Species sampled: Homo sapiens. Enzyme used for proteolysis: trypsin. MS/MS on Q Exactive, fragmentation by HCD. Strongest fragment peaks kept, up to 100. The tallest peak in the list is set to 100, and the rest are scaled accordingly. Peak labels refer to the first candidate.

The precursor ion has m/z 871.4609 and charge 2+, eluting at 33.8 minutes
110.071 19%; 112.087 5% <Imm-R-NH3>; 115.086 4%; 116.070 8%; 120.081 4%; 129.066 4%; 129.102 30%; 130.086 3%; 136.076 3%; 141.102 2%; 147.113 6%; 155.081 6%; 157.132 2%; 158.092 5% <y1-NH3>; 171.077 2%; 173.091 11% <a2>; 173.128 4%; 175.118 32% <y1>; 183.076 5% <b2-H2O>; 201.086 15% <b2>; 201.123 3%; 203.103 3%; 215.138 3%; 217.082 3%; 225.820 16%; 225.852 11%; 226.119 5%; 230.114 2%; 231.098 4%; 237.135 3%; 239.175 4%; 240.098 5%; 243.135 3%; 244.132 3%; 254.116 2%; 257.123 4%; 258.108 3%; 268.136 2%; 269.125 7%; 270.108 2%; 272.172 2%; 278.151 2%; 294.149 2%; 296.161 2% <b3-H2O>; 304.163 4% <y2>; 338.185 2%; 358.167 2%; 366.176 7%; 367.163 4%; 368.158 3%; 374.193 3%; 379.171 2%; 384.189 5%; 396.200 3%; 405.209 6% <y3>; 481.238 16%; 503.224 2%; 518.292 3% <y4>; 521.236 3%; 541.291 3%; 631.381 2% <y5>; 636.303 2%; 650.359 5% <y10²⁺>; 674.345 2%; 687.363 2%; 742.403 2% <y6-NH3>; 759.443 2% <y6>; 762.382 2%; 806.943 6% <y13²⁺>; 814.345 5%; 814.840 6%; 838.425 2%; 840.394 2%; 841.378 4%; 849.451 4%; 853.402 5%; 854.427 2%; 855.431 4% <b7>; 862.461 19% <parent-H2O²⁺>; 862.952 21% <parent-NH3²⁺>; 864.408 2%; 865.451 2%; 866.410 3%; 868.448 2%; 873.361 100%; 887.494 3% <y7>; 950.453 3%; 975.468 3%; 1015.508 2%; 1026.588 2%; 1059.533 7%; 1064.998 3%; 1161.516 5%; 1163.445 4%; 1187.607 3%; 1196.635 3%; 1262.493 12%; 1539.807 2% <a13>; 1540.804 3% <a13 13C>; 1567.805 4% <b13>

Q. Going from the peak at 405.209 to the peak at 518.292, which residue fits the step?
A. Subtraction gives 113.083, which matches the residue mass of leucine or isoleucine (L/I) (113.084).

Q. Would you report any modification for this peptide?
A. Negative.

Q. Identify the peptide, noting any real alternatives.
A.
1) EALEQQRQQLLTER (confidence 99%)

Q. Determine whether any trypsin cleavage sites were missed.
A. Yes, 1: after R7.

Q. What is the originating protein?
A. SWI/SNF complex subunit SMARCC1 (SMARCC1, Q92922), residues 926 to 939.

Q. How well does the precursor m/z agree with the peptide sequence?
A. From the calculated m/z, 871.4632, an error of -2.6 ppm follows.

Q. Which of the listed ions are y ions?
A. y1, y2, y3, y4, y5, y6, y7, y10 and y13.